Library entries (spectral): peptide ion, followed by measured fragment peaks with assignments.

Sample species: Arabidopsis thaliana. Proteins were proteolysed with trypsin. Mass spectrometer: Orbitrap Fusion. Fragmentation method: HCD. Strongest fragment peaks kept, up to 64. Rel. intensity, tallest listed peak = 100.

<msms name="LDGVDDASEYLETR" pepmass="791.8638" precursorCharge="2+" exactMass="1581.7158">
<mzs>109.056 122.807 129.102 136.075 140.071 157.097 175.119 181.620 181.640 183.113 201.123 229.118 272.126 276.166 286.140 317.937 339.202 357.215 383.113 387.151 405.211 518.293 681.356 810.396 897.431 941.498 968.470 1083.498 1180.501 1198.522 1240.391 1297.596 1354.620</mzs>
<intensities>3.1 4.3 18.2 16.8 4.6 5.7 9.1 19.2 9.9 5.6 12.3 22.0 10.1 20.5 41.8 5.4 20.1 13.6 7.2 7.5 13.8 9.7 27.5 20.6 53.7 6.2 41.5 36.0 9.7 100.0 6.4 6.5 15.1</intensities>
<annotation>"" "" "GV-CO internal" "immonium Y" "" "GV internal" "y1" "" "" "" "a2" "b2" "DGV internal" "y2" "b3" "" "" "" "" "DGVD internal" "y3" "y4" "y5" "y6" "y7" "" "y8" "y9" "y10-H2O" "y10" "" "y11" "y12"</annotation>
</msms>
Estimated confidence: 99%

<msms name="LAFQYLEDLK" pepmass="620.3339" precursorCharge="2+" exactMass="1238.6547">
<mzs>86.096 101.071 120.081 129.102 130.086 136.076 147.113 157.133 165.102 181.621 185.128 191.118 219.113 233.129 242.081 242.187 243.135 249.160 259.108 260.197 264.135 276.134 277.155 287.175 292.131 332.197 347.171 349.224 358.161 375.170 375.224 388.188 405.214 406.195 439.197 445.734 454.741 471.245 486.254 504.266 510.234 519.760 521.224 528.275 552.278 578.295 606.311 617.350 623.317 631.272 632.260 634.308 649.281 762.384 780.412 796.351 867.404 890.460 891.444 908.470 909.460 1020.498 1055.538 1126.573</mzs>
<intensities>33.2 5.0 91.3 7.4 5.3 6.6 11.8 45.3 25.3 3.2 43.8 9.7 5.6 3.2 2.2 3.2 2.9 6.0 9.1 37.2 3.0 40.7 6.4 5.7 4.4 7.5 8.0 4.9 11.6 2.3 20.4 6.5 2.4 2.9 10.1 9.0 2.4 2.4 5.5 23.3 4.8 4.5 14.3 4.6 2.6 2.8 4.8 35.0 4.5 5.7 3.2 3.9 5.3 3.8 100.0 5.0 2.3 9.1 35.1 28.8 4.3 3.8 48.7 24.6</intensities>
<annotation>"immonium L/I" "immonium Q" "immonium F" "y1-H2O" "y1-NH3" "immonium Y" "y1" "a2" "" "" "b2" "AF-CO internal" "AF internal" "" "" "y2-H2O" "LE internal" "YL-CO internal" "" "y2" "QY-CO internal" "FQ internal" "YL internal" "" "QY internal" "b3" "AFQ internal" "" "LED internal" "" "y3" "YLE-H2O internal" "QYL internal" "YLE internal" "FQY internal" "y7-H2O 2+" "y7 2+" "LEDL internal" "y4-H2O" "y4" "AFQY internal" "y8-NH3 2+" "YLED internal" "y8 2+" "FQYL internal" "" "" "y5" "b5" "" "" "" "" "" "y6" "" "" "y7-H2O" "y7-NH3" "y7" "" "" "y8" "y9"</annotation>
</msms>
Estimated confidence: 99%

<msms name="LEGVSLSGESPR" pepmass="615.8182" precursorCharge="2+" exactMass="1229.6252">
<mzs>86.092 86.096 86.101 92.488 101.071 102.054 104.813 105.533 107.284 117.167 120.081 124.497 129.102 129.410 131.806 136.075 167.580 167.993 171.067 173.129 175.118 181.619 181.639 187.071 197.128 201.123 215.139 226.116 230.115 240.135 243.134 244.129 255.145 258.145 272.172 286.141 300.156 309.579 355.162 359.204 369.175 371.230 387.186 391.721 399.228 482.256 526.259 545.269 552.265 564.281 575.297 575.795 593.769 625.334 632.301 718.367 745.386 814.410 832.417 903.458 931.488 988.506 1117.556 1192.053</mzs>
<intensities>1.2 14.4 2.7 1.5 3.3 3.9 1.1 1.1 1.1 1.4 1.6 1.3 9.4 1.4 1.6 2.5 1.5 1.6 1.6 2.7 3.6 4.2 5.1 3.9 2.4 4.3 31.9 2.3 1.8 3.1 35.7 3.7 6.1 3.0 4.3 2.2 33.4 1.9 2.5 7.9 2.3 16.3 2.4 2.0 3.7 2.6 2.7 16.6 2.9 2.3 3.7 4.9 6.1 6.3 47.1 7.1 23.4 4.7 100.0 3.3 7.7 59.1 8.1 2.1</intensities>
<annotation>"" "immonium L/I" "" "" "" "immonium E" "" "" "" "" "" "" "" "" "" "" "" "" "" "SL-CO internal" "y1" "" "" "EG internal" "" "SL internal" "a2" "" "" "LSG-H2O internal" "b2" "GVS internal" "y2-NH3" "LSG internal" "y2" "EGV internal" "b3" "" "" "y3" "" "a4" "LSGE internal" "" "b4" "" "" "y5" "" "" "" "" "" "" "y6" "" "y7" "y8-H2O" "y8" "" "y9" "y10" "y11" ""</annotation>
</msms>
Estimated confidence: 99%